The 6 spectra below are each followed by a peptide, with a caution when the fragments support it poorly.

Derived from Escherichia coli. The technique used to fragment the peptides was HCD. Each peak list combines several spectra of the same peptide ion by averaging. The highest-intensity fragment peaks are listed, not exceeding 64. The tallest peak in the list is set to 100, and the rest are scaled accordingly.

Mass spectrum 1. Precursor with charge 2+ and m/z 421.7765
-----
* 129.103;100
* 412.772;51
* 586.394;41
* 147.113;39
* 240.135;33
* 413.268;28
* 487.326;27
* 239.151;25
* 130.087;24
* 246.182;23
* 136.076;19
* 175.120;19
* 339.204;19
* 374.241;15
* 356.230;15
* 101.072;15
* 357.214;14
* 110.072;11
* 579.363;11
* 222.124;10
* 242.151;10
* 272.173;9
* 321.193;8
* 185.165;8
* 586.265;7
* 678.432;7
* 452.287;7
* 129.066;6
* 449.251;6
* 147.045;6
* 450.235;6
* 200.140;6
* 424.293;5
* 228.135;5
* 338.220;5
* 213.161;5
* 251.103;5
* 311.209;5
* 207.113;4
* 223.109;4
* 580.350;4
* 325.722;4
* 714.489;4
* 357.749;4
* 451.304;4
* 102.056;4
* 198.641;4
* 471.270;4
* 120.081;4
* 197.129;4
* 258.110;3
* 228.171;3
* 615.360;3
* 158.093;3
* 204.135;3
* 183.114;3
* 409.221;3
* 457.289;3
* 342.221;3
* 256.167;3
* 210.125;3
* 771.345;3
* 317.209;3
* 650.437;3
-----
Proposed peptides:
#1 QKVIQVK	99%
Calculated mass: 841.5385 Da; Protein: Translation initiation factor IF-3 (infC, P0A707)
Fragment ions:
101.072,a1
129.103,y1-H2O
130.087,y1-NH3
147.113,y1
185.165,internal VI-CO
200.140,internal QV-CO
213.161,internal VI
228.135,internal QV
228.171,y2-H2O
239.151,b2-H2O
240.135,b2-NH3
242.151,internal IQ
246.182,y2
338.220,b3-H2O
339.204,b3-NH3
356.230,b3
357.214,y3-NH3
357.749,y6++
374.241,y3
412.772,p-H2O++
413.268,p-NH3++
451.304,b4-H2O
452.287,b4-NH3
487.326,y4
579.363,b5-H2O
580.350,b5-NH3
586.394,y5
678.432,b6-H2O
714.489,y6

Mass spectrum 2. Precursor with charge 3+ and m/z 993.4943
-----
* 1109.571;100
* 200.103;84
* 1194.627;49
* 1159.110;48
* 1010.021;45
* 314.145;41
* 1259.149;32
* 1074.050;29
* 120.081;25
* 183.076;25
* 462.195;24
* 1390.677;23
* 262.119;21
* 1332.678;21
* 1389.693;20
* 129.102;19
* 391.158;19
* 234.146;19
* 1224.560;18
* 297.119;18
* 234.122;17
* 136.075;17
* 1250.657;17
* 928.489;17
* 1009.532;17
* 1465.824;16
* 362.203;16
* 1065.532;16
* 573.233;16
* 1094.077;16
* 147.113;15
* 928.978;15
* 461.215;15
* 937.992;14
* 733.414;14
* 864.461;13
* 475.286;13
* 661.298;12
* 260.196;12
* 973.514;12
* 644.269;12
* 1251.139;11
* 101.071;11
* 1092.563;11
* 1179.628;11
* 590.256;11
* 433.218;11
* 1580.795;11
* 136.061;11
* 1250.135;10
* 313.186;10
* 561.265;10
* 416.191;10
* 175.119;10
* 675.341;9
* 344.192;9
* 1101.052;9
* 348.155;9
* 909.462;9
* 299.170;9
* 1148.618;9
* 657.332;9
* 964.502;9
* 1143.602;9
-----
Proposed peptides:
#1 AQNFEAVAQYQF[Deamidated]DFGLRPSVAYLQSK	99%
Calculated mass: 2977.4610 Da; Protein: Putative outer membrane porin protein NmpC (nmpC, P21420)
Fragment ions:
101.071,Q immonium
120.081,F immonium
129.102,y1-H2O
136.075,Y immonium
147.113,y1
183.076,b2-NH3
200.103,b2
234.146,y2
297.119,b3-NH3
299.170,internal VAQ
314.145,b3
344.192,y3-H2O
348.155,internal FEA
362.203,y3
391.158,internal NFE
433.218,a4
461.215,b4
462.195,internal NFEA
475.286,y4
573.233,b5-NH3
590.256,b5
644.269,b6-NH3
661.298,b6
733.414,y13++
928.978,y16++
1065.532,y18-H2O++
1101.052,y19-H2O++
1251.139,y22-NH3++
1465.824,y13

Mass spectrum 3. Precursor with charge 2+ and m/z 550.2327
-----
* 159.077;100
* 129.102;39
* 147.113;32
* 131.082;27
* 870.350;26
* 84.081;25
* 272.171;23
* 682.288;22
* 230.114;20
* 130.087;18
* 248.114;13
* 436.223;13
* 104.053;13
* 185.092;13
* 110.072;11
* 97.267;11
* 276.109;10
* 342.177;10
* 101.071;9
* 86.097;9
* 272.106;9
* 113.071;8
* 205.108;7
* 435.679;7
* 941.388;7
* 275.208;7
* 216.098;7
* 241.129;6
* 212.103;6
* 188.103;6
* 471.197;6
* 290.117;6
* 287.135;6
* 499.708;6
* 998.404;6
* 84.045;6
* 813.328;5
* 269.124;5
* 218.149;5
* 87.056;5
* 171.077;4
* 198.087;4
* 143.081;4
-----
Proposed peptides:
#1 TGAGMMDC[Carboxymethyl]KK	99%
Calculated mass: 1098.4508 Da; Protein: Elongation factor Ts (tsf, P0A6P1)
Fragment ions:
84.081,K-NH3 immonium
104.053,M immonium
129.102,y1-H2O
130.087,y1-NH3
131.082,a2
147.113,y1
159.077,b2
212.103,b3-H2O
230.114,b3
269.124,b4-H2O
275.208,y2
287.135,b4
290.117,internal C[Carboxymethyl]K
435.679,y7++
436.223,y3
471.197,y8++
499.708,y9++
682.288,y5
813.328,y6
870.350,y7
941.388,y8
998.404,y9

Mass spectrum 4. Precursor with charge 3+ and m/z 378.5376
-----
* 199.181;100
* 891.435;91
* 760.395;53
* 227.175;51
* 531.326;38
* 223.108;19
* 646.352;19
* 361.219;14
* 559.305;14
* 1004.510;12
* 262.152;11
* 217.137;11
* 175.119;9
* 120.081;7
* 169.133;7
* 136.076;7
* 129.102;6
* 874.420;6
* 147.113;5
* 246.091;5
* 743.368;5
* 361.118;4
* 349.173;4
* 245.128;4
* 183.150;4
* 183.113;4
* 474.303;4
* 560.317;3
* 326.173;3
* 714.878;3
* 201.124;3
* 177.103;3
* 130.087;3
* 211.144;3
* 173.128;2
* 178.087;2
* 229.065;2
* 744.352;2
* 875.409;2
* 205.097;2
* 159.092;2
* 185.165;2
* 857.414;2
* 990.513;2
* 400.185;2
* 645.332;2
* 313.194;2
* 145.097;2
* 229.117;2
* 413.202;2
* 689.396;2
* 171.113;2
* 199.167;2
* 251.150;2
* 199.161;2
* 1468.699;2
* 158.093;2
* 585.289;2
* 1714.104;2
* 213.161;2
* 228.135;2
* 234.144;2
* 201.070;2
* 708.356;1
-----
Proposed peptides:
#1 LLM[Oxidation]NDGLVSR	99%
Calculated mass: 1132.5910 Da; Protein: AsmA family protein YhjG (yhjG, P37645)
Fragment ions:
158.093,y1-NH3
171.113,internal GL
175.119,y1
185.165,internal LV-CO
199.181,a2
213.161,internal LV
227.175,b2
262.152,y2
361.219,y3
400.185,internal NDGL
474.303,y4
531.326,y5
646.352,y6
743.368,y7-NH3
760.395,y7

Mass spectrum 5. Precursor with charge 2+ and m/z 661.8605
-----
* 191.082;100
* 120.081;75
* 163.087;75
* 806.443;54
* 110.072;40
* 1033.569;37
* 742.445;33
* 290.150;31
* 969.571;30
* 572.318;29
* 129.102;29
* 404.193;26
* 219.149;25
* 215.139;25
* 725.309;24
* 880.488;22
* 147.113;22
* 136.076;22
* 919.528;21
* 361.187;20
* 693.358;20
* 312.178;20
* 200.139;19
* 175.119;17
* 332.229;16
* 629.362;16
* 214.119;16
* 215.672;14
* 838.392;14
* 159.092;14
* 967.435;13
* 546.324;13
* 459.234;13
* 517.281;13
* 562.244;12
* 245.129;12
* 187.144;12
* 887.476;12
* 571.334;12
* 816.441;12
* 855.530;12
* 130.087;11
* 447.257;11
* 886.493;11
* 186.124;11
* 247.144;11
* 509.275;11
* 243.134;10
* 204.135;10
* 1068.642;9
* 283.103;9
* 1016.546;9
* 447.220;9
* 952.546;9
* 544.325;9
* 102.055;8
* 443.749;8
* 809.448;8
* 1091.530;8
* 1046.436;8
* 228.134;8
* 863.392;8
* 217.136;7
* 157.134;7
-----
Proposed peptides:
#1 [Carbamyl]-FVNILM[Oxidation]VDGKK	98%
Calculated mass: 1321.7064 Da; Protein: Small ribosomal subunit protein uS7 (rpsG, P02359)
Fragment ions:
120.081,F immonium
129.102,y1-H2O
130.087,y1-NH3
147.113,y1
163.087,a1
186.124,internal GK
191.082,b1
200.139,internal NI-CO
214.119,internal VN
228.134,internal NI
290.150,b2
332.229,y3
404.193,b3
447.257,y4
517.281,b4
546.324,y5
629.362,y6-CH4SO
693.358,y6
742.445,y7-CH4SO
806.443,y7
855.530,y8-CH4SO
919.528,y8
969.571,y9-CH4SO
1016.546,y9-NH3
1033.569,y9
1068.642,y10-CH4SO

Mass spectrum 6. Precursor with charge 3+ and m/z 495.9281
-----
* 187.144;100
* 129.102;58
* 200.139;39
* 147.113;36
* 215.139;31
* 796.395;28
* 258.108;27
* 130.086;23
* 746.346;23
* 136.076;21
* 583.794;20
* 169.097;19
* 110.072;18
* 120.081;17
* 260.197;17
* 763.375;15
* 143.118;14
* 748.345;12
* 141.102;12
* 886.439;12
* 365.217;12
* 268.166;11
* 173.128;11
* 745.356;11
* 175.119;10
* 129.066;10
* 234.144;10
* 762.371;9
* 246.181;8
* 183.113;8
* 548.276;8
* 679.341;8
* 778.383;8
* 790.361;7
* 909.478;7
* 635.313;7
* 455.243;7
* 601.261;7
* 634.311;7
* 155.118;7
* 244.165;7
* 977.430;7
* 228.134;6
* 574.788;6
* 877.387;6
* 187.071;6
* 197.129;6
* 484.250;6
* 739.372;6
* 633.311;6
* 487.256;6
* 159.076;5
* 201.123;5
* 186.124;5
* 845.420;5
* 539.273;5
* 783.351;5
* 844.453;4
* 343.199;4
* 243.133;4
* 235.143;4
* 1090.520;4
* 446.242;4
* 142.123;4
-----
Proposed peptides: unknown